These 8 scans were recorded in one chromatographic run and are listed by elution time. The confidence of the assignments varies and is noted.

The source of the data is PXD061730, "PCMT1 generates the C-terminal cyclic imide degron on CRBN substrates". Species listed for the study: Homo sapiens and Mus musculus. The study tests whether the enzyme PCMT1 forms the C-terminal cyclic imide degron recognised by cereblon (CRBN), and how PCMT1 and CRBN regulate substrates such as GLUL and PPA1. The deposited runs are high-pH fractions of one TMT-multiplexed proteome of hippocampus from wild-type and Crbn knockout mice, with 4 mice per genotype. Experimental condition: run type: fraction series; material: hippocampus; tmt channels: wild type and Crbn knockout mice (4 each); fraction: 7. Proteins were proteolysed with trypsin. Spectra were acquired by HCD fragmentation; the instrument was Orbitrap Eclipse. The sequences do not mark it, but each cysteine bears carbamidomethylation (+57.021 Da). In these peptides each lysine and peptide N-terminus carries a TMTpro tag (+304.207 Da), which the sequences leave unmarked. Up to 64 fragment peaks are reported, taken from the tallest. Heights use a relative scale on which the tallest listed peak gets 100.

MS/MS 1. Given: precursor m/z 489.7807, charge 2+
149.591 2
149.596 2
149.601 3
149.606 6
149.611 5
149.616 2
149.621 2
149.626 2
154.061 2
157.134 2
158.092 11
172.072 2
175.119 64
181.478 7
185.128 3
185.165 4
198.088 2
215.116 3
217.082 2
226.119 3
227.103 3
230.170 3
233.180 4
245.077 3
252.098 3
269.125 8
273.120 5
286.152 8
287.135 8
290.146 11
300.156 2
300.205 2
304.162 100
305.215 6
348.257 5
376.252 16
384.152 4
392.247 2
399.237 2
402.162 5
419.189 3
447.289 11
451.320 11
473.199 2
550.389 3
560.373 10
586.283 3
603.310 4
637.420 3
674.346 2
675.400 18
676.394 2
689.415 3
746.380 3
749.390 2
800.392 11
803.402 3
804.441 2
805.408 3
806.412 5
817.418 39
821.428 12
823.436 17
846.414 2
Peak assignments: none made
Rank 1: unassigned

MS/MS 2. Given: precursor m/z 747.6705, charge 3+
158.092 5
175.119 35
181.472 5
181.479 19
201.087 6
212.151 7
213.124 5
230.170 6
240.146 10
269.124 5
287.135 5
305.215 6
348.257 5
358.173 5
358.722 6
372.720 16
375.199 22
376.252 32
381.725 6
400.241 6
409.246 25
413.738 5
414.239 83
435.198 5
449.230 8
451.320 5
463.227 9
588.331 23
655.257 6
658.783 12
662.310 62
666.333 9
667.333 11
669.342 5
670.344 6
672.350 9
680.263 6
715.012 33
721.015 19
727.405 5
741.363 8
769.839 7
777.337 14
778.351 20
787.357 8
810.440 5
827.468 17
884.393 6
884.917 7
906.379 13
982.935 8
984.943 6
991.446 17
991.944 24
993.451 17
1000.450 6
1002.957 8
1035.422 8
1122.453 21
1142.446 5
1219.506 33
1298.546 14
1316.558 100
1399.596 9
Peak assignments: none made
Rank 1: no confident match

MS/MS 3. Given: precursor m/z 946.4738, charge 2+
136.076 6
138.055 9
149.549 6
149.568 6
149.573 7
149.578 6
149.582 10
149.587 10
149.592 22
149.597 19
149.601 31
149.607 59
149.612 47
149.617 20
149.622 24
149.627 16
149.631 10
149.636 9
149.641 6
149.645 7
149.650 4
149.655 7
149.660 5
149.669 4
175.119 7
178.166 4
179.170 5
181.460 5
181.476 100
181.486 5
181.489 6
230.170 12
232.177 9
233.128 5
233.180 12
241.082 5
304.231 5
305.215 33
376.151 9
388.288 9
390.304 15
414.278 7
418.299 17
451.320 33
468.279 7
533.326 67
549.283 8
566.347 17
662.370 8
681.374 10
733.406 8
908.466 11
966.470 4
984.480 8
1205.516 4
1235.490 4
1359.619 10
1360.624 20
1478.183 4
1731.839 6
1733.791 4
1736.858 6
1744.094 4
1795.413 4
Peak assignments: y1 = 451.320, y2 = 566.347, y3 = 681.374, y6 = 984.480, y9 = 1359.619, b1 = 418.299, b2 = 533.326, b5 = 908.466, y6-H2O = 966.470, a1 = 390.304, int. DPY = 376.151, Imm-Y = 136.076, intact tag = 305.215
Rank 1: LDPYDSSEDDK - fairly high

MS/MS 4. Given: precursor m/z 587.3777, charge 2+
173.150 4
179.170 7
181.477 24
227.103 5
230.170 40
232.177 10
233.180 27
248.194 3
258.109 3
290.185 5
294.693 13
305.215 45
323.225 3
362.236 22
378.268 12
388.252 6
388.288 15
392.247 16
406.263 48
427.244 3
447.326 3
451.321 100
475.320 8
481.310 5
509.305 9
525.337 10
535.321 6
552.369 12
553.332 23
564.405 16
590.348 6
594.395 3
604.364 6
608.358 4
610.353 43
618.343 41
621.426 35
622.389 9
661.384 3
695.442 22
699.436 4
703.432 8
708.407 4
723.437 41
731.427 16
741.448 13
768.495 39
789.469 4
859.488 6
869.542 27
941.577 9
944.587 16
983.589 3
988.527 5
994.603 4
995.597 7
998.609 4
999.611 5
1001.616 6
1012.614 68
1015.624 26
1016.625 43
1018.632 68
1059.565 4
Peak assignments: none made
Rank 1: no confident match

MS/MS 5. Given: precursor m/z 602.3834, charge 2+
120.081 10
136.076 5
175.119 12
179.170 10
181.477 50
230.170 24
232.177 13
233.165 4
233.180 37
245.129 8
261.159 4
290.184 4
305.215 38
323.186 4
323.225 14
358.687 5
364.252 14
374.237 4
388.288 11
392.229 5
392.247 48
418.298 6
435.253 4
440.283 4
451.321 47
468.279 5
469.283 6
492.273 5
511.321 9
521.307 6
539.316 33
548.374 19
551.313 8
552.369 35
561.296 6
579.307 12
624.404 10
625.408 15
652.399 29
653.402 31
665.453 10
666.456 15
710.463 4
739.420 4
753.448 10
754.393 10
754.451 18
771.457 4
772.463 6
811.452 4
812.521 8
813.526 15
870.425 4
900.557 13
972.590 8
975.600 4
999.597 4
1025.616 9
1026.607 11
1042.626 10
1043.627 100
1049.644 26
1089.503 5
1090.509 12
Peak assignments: none made
Rank 1: no confident match

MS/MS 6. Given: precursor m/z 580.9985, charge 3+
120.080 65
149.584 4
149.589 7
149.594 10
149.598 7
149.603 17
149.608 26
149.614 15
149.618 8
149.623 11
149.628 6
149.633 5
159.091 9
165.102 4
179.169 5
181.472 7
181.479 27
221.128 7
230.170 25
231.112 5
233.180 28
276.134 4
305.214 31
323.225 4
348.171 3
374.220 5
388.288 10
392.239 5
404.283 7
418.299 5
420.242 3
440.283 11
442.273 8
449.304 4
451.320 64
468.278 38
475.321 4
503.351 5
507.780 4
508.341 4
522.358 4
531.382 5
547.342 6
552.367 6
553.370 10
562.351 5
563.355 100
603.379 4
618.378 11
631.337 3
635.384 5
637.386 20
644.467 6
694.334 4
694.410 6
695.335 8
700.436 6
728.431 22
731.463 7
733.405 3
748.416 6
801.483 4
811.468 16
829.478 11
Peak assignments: none made
Rank 1: not identified

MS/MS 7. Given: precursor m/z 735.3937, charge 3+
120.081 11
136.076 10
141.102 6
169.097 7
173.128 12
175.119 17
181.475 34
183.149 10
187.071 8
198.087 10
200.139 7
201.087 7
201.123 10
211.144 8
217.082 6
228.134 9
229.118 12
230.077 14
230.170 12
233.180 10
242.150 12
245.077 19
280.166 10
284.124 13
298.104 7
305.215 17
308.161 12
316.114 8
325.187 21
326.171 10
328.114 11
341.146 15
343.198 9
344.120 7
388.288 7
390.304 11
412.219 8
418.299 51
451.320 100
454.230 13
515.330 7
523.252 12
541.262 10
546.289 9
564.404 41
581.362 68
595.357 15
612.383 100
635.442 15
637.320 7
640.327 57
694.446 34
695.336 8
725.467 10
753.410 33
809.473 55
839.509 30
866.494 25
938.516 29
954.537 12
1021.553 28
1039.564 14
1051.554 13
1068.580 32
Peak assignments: none made
Rank 1: unidentified

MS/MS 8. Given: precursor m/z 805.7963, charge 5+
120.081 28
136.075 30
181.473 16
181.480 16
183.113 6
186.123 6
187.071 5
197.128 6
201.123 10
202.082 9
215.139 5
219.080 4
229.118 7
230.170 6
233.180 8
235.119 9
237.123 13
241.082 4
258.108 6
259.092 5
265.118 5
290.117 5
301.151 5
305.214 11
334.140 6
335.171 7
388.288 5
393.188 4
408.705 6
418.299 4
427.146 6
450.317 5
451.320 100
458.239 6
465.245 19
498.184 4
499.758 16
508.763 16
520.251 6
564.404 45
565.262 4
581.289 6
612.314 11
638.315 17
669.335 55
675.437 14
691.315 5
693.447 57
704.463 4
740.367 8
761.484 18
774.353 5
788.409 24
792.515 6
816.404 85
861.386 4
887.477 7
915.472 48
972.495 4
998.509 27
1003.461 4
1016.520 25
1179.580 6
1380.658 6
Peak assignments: y1 = 451.320, y2 = 564.404, y3 = 693.447, y4 = 792.515, b1 = 465.245, b2 = 612.314, b3 = 669.335, b4 = 816.404, b5 = 915.472, b6 = 1016.520, b7 = 1179.580, b9 = 1380.658, y3-H2O = 675.437, b6-H2O = 998.509, a4 = 788.409, a5 = 887.477, int. VT-H2O = 183.113, int. AD = 187.071, int. VT = 201.123, int. SN = 202.082, int. AM[Oxidation] = 219.080, int. VE = 229.118, int. PH = 235.119, int. TY-CO = 237.123, int. EE-H2O = 241.082, int. ADA = 258.108, int. EE = 259.092, int. TY = 265.118, int. AAM[Oxidation] = 290.117, int. SNV = 301.151, int. ASPH = 393.188, int. PHAVD = 520.251, Imm-F = 120.081, Imm-Y = 136.075, intact tag = 305.214
Rank 1: CFGFVTYSNVEEADAAM[Oxidation]AASPHAVDGNTVELK - fairly high